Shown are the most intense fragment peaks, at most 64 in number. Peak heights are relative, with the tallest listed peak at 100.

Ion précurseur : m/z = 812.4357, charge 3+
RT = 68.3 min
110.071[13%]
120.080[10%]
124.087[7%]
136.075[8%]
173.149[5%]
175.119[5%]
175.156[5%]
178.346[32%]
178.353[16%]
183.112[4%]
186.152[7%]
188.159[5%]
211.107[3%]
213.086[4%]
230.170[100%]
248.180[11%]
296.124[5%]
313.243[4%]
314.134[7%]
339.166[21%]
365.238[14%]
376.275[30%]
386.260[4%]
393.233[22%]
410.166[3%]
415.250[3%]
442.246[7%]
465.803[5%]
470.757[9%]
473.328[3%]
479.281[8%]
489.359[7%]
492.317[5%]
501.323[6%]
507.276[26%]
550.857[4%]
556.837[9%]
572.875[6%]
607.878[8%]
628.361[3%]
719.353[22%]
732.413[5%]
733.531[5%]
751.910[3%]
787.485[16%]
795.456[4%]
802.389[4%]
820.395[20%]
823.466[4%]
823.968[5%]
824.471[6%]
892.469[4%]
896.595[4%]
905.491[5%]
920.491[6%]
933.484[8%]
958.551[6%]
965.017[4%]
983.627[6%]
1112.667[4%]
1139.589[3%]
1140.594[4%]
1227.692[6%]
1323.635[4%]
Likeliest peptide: [TMT6plex]-YNPDTLFQDESYK[TMT6plex]K[TMT6plex]
Certainty: secure
Lower-ranked matches: none close
Mods: a TMT 6/10/11-plex tag on the N-terminus, a TMT 6/10/11-plex tag on K13 and a TMT 6/10/11-plex tag on K14
Formula: C103[13C]12H174N21[15N]3O33
Calculated monoisotopic mass: 2434.2989 Da
Precursor error: -5.6 ppm
Bonds covered: 11 of 13
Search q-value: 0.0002
Observed mass: 2434.285 Da
Peak assignments: {"tag ion": 230.170, "y1": 376.275, "b2": 507.276, "b4": 719.353, "b1": 393.233, "b5": 820.395, "a1": 365.238, "Imm-F": 120.080, "y5 2+": 556.837, "b6": 933.484, "Imm-Y": 136.075, "a2": 479.281, "int PDT": 314.134, "y4": 983.627, "y6": 1227.692, "a6": 905.491, "int PDT-H2O": 296.124, "y4 2+": 492.317, "y2": 733.531, "b9": 1323.635, "y5": 1112.667, "b5-H2O": 802.389, "y12 2+": 965.017, "y3": 896.595, "y8 2+": 751.910}

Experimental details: Organisms in this study: Homo sapiens and Mus musculus. The study profiles proteome, phosphoproteome and enriched kinome of estrogen receptor-positive breast cancer patient-derived xenograft tumors, including ESR1 fusion-driven models, to find kinase reprogramming that could be targeted. Tumors were compared in multiplexed TMT experiments with deep fractionation and by targeted kinobead assays. Recorded for this sample: material: patient-derived xenograft tumor; clinical group: ER-positive breast cancer; fraction: 04. Protein cleavage by trypsin. Fragmentation by HCD; spectra measured on LTQ Orbitrap.